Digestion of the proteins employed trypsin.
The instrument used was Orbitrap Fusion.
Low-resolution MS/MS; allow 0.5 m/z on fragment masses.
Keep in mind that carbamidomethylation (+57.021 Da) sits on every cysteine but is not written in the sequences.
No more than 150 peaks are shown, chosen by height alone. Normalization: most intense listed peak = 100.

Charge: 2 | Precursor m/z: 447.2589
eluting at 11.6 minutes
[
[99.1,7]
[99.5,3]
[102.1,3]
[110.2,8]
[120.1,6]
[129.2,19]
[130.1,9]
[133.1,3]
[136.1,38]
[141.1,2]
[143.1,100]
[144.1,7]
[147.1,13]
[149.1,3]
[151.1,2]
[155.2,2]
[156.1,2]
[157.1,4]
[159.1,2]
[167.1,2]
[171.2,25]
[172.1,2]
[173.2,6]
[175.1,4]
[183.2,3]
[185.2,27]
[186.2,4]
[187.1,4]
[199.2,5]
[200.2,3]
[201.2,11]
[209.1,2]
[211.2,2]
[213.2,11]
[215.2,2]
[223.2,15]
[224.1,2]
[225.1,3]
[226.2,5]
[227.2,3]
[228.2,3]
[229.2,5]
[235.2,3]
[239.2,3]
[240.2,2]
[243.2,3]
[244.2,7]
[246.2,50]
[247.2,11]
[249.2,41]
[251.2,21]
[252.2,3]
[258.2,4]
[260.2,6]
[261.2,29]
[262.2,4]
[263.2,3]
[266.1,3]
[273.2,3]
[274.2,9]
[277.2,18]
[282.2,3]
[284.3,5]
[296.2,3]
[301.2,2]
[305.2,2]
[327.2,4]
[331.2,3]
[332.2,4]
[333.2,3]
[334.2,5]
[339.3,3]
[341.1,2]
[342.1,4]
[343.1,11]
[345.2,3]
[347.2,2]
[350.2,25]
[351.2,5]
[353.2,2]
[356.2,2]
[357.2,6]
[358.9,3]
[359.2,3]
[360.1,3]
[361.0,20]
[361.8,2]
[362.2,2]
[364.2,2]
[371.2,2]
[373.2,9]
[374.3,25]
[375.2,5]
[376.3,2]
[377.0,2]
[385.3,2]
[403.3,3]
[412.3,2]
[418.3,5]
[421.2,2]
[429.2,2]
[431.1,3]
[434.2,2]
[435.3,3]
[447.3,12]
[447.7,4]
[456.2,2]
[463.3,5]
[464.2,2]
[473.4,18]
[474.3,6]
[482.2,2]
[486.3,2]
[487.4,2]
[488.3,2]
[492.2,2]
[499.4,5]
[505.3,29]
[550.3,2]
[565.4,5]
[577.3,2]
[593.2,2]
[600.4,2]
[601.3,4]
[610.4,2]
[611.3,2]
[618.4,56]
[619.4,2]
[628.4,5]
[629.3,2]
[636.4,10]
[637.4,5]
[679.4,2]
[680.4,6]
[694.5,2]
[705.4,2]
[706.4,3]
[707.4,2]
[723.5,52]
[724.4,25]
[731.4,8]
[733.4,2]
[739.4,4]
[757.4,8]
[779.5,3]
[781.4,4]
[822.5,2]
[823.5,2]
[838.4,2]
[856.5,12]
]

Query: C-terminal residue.
K, lysine.

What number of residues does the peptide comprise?
The peptide is 8 residues long.

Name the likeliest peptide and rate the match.
AVSYVLNK - 0.99

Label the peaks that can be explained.
129.2 [y1-18], 136.1 [immonium Y], 143.1 [a2], 147.1 [y1], 171.2 [b2], 243.2 [y2-18], 244.2 [y2-17], 258.2 [b3], 261.2 [y2], 357.2 [y3-17], 374.3 [y3], 375.2 [y3+i], 403.3 [b4-18], 473.4 [y4], 474.3 [y4+i], 636.4 [y5], 637.4 [y5+i], 705.4 [y6-18], 723.5 [y6], 724.4 [y6+i], 822.5 [y7]

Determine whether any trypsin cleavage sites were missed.
No missed cleavages.

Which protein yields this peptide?
CBS domain containing protein (Nmar_0764, A9A4H1), residues 8 to 15.

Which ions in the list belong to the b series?
b2 and b3.

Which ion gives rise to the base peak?
The ion a2 gives the peak at m/z 143.1; it corresponds to the first 2 residues (AV), charge 1+, minus CO.